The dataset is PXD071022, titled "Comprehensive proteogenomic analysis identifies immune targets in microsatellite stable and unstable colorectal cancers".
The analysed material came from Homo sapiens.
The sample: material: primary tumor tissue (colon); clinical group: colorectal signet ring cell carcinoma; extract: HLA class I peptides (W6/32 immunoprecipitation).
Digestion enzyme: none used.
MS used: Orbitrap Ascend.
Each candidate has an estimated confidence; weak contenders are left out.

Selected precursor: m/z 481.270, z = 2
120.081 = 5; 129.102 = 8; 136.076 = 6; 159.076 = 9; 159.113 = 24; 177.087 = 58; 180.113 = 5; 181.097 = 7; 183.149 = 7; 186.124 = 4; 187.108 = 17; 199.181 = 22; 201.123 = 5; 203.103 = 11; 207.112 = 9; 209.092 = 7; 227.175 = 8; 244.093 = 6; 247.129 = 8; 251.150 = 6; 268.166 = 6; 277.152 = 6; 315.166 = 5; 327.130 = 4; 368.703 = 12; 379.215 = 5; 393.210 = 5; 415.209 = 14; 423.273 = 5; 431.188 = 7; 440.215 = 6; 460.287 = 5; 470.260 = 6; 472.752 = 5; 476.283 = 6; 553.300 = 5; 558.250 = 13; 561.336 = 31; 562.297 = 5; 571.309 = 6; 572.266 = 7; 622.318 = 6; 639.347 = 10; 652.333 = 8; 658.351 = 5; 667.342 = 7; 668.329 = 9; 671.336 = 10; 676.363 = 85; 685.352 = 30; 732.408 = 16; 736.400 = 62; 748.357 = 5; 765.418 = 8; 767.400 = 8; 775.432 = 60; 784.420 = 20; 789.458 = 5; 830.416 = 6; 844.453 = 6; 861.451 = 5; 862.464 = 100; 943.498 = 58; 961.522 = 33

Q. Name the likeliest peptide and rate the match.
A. VSVDTARTL
Est. probability: 0.99

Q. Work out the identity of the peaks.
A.
y_8: 862.464
y_6: 676.363
y_7: 775.432
y_5: 561.336
a_2: 159.113
b_2: 187.108
y_8-H2O: 844.453
b_3-H2O: 268.166
y_4: 460.287
y_6-H2O: 658.351
y_7-H2O^2: 379.215
p-NH3^2: 472.752